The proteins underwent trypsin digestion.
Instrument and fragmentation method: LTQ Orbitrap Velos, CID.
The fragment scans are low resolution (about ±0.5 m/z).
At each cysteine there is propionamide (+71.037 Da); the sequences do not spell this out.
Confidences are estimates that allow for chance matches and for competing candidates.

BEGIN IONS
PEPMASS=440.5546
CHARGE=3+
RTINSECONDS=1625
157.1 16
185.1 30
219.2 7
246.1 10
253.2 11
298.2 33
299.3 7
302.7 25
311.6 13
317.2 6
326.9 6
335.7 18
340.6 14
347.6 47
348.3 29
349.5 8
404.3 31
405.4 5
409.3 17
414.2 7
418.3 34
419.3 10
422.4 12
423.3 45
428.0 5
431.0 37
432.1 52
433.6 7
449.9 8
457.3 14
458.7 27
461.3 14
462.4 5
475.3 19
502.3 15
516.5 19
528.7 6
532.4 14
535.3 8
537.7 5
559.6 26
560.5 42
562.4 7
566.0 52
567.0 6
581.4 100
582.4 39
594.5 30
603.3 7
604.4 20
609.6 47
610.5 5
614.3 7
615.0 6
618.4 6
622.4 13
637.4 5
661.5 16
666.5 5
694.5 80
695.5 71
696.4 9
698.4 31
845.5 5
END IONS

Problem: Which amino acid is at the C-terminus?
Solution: Arginine (R)

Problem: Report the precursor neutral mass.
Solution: Neutral mass: 1318.642 Da; formula: (m/z − 1.00728) × 3.

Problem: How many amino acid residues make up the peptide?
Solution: It has 11 residues.

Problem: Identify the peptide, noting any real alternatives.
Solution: NRYTYFASAAR - 0.99

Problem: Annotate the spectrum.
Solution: b6^2 at 423.3, b5 at 698.4, y4 at 404.3, b7^2 at 458.7, y6-H2O at 604.4, y9-H2O^2 at 516.5, y5 at 475.3, b8^2 at 502.3, y6 at 622.4, y6^2 at 311.6, b2-H2O at 253.2, y2 at 246.1, b4 at 535.3, y10^2 at 603.3, y3 at 317.2, b9^2 at 537.7, b6 at 845.5, y4 isotope at 405.4

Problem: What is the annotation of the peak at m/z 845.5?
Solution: That peak, m/z 845.5, is b6: the first 6 residues (NRYTYF), charge 1+.

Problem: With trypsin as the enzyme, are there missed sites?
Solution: 1, on the C-terminal side of R2.

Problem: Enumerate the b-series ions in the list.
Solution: b4, b5, b6, b7, b8 and b9.

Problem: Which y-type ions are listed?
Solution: y2, y3, y4, y5, y6 and y10.